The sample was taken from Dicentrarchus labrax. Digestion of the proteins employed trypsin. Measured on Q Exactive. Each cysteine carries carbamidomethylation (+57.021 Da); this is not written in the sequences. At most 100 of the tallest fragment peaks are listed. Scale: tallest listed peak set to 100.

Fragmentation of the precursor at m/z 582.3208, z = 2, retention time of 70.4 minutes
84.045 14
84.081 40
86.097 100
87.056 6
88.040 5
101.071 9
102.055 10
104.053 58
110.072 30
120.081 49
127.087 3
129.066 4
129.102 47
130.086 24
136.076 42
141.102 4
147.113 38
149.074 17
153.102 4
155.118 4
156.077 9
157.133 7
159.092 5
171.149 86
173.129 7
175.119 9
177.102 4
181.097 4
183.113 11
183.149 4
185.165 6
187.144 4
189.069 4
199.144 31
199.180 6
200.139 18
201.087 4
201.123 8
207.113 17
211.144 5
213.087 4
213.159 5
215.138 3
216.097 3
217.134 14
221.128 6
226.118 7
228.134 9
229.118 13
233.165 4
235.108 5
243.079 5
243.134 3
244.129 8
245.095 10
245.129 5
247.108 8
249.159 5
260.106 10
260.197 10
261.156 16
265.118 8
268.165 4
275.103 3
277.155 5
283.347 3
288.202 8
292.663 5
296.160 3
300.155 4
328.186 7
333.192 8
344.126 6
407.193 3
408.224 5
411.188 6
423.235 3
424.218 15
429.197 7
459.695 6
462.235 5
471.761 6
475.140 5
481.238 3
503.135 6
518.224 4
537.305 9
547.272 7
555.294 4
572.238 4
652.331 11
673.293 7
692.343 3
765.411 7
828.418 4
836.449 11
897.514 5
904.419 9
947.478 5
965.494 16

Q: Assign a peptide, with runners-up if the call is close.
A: VVEALDLYNK
Conf.: very high, 99%

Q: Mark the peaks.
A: 84.045: Imm-E-H2O; 84.081: Imm-K-NH3; 86.097: Imm-L/I; 87.056: Imm-N; 88.040: Imm-D; 102.055: Imm-E; 129.102: y1-H2O; 130.086: y1-NH3; 136.076: Imm-Y; 147.113: y1; 171.149: a2; 199.144: b2; 244.129: y2-NH3; 261.156: y2; 300.155: int. VEA; 328.186: b3; 407.193: y3-NH3; 424.218: y3; 429.197: int. EALD; 537.305: y4; 652.331: y5; 765.411: y6; 836.449: y7; 947.478: y8-H2O; 965.494: y8

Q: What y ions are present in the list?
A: y1, y2, y3, y4, y5, y6, y7 and y8.

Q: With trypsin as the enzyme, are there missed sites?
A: No missed cleavages.

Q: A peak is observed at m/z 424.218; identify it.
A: The identity of the m/z 424.218 peak is y3: the last 3 residues (YNK), charge 1+.

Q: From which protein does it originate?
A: Signal transducing adaptor molecule (SH3 domain and ITAM motif) 2 (stam2, A0A8C4E917), residues 366 to 375.